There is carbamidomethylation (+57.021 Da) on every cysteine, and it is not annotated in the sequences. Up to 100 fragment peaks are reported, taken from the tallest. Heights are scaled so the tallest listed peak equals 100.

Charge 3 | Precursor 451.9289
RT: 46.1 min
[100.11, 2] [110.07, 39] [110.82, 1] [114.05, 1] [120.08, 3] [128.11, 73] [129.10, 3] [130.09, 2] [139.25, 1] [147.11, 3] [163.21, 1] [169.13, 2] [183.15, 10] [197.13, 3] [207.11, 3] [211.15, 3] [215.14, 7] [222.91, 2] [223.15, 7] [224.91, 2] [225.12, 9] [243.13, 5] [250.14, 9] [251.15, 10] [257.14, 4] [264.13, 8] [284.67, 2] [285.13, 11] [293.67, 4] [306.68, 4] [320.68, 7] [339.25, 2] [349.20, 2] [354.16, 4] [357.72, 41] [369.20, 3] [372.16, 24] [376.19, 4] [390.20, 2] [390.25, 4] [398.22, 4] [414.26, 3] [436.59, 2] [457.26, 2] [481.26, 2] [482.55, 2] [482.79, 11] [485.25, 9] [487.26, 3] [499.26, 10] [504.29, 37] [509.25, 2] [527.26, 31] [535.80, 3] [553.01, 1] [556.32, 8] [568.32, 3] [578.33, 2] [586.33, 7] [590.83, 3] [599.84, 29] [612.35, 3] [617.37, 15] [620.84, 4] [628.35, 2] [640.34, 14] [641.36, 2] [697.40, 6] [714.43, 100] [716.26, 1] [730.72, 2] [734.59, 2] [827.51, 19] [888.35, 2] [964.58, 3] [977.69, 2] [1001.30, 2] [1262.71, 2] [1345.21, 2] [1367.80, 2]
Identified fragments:
ion	m/z
y1	147.11
y3	390.25
y4	504.29
y5	617.37
y6	714.43
y6++	357.72
y7	827.51
y7++	414.26
y8++	482.79
y9++	556.32
y10++	599.84
b2	243.13
b3	390.20
b4	527.26
b4++	264.13
b5	640.34
b5++	320.68
b6++	369.20
y1-H2O	129.10
y1-NH3	130.09
y4-NH3	487.26
y6-NH3	697.40
y6-NH3++	349.20
y10-H2O++	590.83
b2-H2O	225.12
b4-H2O	509.25
a1	128.11
a2	215.14
a4	499.26
a5	612.35
internal LP-CO	183.15
internal LP	211.15
internal HL-CO	223.15
internal HL	251.15
internal FH-CO	257.14
internal FH	285.13
internal SFH-H2O	354.16
internal SFH	372.16
internal FHL	398.22
internal SFHL	485.25
internal PINSR	568.32
Imm-H	110.07
Imm-F	120.08
Putative IDs:
1. (+42.01)-ISFHLPINSRK: 90%
PTMs: acetylation on the N-terminus; Precursor mass error: +6.2 ppm; Intensity explained: 87%; Source protein: Transmembrane emp24 domain-containing protein 10 (TMED10, P49755); Residues: 32-42; Stretches of unproven order: S9-R10

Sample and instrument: Sample source (organism): Homo sapiens. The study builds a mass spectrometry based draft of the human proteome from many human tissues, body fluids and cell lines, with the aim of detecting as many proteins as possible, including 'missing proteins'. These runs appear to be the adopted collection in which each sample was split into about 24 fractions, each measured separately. Fragmented by HCD.